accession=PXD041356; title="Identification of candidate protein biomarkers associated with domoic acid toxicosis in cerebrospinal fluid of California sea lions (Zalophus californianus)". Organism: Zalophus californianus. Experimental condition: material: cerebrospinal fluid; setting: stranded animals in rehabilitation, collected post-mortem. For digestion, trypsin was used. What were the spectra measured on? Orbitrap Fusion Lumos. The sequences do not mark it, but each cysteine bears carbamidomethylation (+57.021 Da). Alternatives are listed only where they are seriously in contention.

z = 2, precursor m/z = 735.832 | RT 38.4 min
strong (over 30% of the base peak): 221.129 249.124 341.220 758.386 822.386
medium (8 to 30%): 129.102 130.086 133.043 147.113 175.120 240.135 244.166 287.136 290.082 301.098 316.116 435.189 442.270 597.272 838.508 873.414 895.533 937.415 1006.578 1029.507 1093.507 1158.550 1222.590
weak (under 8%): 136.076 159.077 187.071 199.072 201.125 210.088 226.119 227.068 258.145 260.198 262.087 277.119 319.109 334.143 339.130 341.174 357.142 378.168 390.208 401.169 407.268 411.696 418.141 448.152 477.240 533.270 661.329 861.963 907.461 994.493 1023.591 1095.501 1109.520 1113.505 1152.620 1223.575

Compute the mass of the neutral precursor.
Taking the proton mass 1.00728 off the m/z and then multiplying by 2 gives 1469.649 Da.

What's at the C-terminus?
Arginine (R)

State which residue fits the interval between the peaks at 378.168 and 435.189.
For a gap of 57.021, the match is glycine (G), with residue mass 57.021.

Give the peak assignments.
y(1) +R	175.120
y(5)	597.272
y(7) +PQ	822.386
y(7)^2+	411.696
y(8) +D	937.415
y(10) +GV	1093.507
b(2) +TF	249.124
b(3) +E	378.168
b(4) +G	435.189
y(5)-CH4SO	533.270
y(6)-CH4SO	661.329
y(7)-CH4SO	758.386
y(8)-CH4SO	873.414
y(10)-CH4SO	1029.507
y(11)-CH4SO	1158.550
a(2)	221.129
int(FEG)	334.143
int(EGVD)	401.169

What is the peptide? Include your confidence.
TFEGVDPQSTSM[Oxidation]R [very strong, 99%]
Probably co-isolated: GTCEQGPSIVTPPK, charge 2, m/z 735.87; its peaks: y(1) 147.113, b(2) 159.077, y(2) 244.166, b(3) 319.109, y(3) 341.220, y(4) 442.270, b(4) 448.152, y(8) 838.508, y(9) 895.533, y(10) 1023.591